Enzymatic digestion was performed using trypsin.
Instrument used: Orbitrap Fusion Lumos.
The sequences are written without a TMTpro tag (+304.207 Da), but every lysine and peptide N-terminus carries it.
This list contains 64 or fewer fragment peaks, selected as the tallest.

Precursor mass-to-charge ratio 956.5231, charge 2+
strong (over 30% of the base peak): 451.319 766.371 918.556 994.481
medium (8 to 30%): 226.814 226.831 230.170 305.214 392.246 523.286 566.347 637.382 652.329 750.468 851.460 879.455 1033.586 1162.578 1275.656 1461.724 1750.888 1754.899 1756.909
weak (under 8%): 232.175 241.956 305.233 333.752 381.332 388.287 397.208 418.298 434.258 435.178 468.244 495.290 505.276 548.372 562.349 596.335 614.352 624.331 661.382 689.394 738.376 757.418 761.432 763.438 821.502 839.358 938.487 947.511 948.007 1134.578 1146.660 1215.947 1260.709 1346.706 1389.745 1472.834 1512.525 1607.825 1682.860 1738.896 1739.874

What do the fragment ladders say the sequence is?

With m/z 956.5231 and charge 2+, the precursor has a neutral mass of 1911.032 Da.

y ions read from the C-terminal end; the starting point is water plus a proton (19.018):
y1 451.319: +432.301 = K(+304.21)
y2 566.347: +115.028 = D
y3 637.382: +71.035 = A
y4 750.468: +113.086 = L/I
y5 821.502: +71.034 = A
y6 918.556: +97.054 = P
y7 1033.586: +115.030 = D
y8 1146.660: +113.074 = L/I
y9 1260.709: +114.049 = N
y10 1389.745: +129.036 = E
Gap from the last y ion to MH+: 522.29 = a gap that may be A + F, or A + M(+15.99), or M + S, after taking off the terminal +304.21 (this step gives no order)

b series, N-terminal end first, starting from the mass of a proton (1.007):
b1 392.246: +391.239 = S with the terminal +304.21
b2 523.286: +131.040 = M
b3 652.329: +129.043 = E
b4 766.371: +114.042 = N
b5 879.455: +113.084 = L/I
b6 994.481: +115.026 = D
b8 1162.578: +168.097 = a gap that may be A + P (this step gives no order)
b9 1275.656: +113.078 = L/I
b? 1461.724: +186.068 = a gap that may be W, or A + D, or E + G (this step gives no order)
Whole peptide (MH+, less water) minus the last b ion: 432.30 = K(+304.21)

Result: SMENIDPALADK, 1911.027 Da (calculated). The masses do not tell L from I, so that choice is not read from the ladders.

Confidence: 99%
Fragment ions: whole tag (305.214), b1 (392.246), int IDPA (397.208), y1 (451.319), int PALAD (468.244), a2 (495.290), b2-H2O (505.276), b2 (523.286), y2 (566.347), a3 (624.331), y3 (637.382), b3 (652.329), a4 (738.376), y4 (750.468), b4 (766.371), y5 (821.502), a5 (851.460), b5 (879.455), y6 (918.556), p-H2O 2+ (947.511), p-NH3 2+ (948.007), b6 (994.481), y7 (1033.586), a8 (1134.578), y8 (1146.660), b8 (1162.578), y9 (1260.709), b9 (1275.656), y10 (1389.745), b11 (1461.724)